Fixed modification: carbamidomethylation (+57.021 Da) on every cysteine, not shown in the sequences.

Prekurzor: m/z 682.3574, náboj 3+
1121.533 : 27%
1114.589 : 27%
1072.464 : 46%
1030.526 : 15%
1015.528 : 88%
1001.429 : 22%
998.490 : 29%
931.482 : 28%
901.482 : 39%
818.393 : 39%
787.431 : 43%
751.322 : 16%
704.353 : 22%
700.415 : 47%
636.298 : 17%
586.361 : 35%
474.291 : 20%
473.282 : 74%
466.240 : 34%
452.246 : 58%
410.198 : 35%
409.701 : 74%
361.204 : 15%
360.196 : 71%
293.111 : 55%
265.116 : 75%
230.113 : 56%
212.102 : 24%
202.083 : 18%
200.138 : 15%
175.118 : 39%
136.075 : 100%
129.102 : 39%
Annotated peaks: y1 +R 175.118, y3 +GQ 360.196, y4 +I 473.282, y5 +L 586.361, y6 +N 700.415, y7 +S 787.431, y8 +N 901.482, y9 +N 1015.528, y10 +V 1114.589, b3 +GAT 230.113, b7 704.353, b8 +N 818.393, b8(2+) 409.701, b9 +I 931.482, b9(2+) 466.240, b10 +V 1030.526, y9-NH3 998.490, b3-H2O 212.102, int. NS 202.083
Suggested sequence: GATLSHHNIVNNSNLIGQR - 0.99
Mods: none | Formula: C85H141N31O28 | Calculated monoisotopic mass: 2044.0562 Da | Precursor mass error: -2.9 ppm | Intensity explained: 60% | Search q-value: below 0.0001 | Order taken from the database: G1-T3, L4-H7, G17-Q18

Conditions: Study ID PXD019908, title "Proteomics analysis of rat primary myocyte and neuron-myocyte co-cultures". Organism: Rattus norvegicus. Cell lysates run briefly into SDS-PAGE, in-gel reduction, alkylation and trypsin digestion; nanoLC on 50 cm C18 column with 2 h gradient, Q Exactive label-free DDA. For digestion, trypsin was used. These spectra were measured on Q Exactive.